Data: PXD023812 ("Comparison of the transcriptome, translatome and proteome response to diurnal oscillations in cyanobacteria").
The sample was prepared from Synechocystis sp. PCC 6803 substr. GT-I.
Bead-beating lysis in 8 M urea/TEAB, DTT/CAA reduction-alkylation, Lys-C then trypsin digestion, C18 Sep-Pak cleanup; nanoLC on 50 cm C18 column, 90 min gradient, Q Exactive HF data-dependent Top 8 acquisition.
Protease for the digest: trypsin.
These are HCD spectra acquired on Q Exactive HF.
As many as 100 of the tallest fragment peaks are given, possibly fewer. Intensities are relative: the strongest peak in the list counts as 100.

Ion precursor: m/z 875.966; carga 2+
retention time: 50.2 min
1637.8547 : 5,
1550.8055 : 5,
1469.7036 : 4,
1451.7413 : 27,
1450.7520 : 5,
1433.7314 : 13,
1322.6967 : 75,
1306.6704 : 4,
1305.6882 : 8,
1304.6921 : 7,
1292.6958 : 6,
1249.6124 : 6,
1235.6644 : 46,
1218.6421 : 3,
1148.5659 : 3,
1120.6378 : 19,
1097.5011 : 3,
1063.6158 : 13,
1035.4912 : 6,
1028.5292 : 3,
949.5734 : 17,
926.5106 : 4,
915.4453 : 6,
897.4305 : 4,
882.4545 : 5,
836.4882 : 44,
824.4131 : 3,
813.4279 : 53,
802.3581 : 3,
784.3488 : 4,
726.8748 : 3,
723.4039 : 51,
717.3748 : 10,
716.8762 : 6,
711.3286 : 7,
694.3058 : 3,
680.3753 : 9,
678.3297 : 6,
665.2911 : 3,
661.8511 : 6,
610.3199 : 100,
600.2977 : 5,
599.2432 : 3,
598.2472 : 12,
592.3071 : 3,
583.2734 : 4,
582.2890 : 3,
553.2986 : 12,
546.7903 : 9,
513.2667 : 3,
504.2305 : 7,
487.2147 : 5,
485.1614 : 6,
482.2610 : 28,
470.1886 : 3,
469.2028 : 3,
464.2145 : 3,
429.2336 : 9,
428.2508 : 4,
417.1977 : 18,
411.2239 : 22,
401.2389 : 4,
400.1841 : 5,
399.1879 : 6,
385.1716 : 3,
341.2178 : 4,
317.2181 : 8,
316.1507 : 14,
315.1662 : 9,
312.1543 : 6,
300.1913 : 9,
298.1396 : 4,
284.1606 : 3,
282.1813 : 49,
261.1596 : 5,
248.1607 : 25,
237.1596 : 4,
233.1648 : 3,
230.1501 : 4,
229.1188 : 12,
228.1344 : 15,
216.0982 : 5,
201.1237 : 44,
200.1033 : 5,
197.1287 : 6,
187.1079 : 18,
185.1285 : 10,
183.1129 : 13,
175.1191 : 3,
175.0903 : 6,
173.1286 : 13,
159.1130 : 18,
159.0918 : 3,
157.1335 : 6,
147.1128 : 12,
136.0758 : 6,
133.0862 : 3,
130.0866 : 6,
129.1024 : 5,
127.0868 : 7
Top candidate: ISVQ(deam)SN(deam)GNLLIGAAYTK
Probability correct: 99%
From protein: Sll0822 protein (sll0822, Q55432)
Precursor neutral mass: 1749.917 Da
Order not shown by the fragments: I1-S2
Annotation:
129.10: y1-H2O+
130.09: y1-NH3+
136.08: Y immonium
147.11: y1+
159.11: int SV-CO
173.13: a2+
183.11: b2-H2O+
187.11: int SV
200.10: int GAA
201.12: b2+
228.13: int NL
229.12: int VQ(deam)
230.15: y2-H2O+
248.16: y2+
282.18: b3-H2O+
298.14: int SVQ(deam)-H2O
300.19: b3+
316.15: int SVQ(deam)
341.22: int NLL
400.18: int N(deam)GNL
401.24: a4+
411.22: y3+
429.23: b4+
482.26: y4+
553.30: y5+
592.31: y6-H2O+
610.32: y6+
661.85: y13++
717.37: y14-H2O++
723.40: y7+
784.35: b8-H2O+
802.36: b8+
836.49: y8+
897.43: b9-H2O+
915.45: b9+
949.57: y9+
1028.53: b10+
1063.62: y10+
1120.64: y11+
1218.64: y12-NH3+
1235.66: y12+
1304.69: y13-H2O+
1305.69: y13-H2O+ iso1
1322.70: y13+
1433.73: y14-H2O+
1451.74: y14+
1550.81: y15+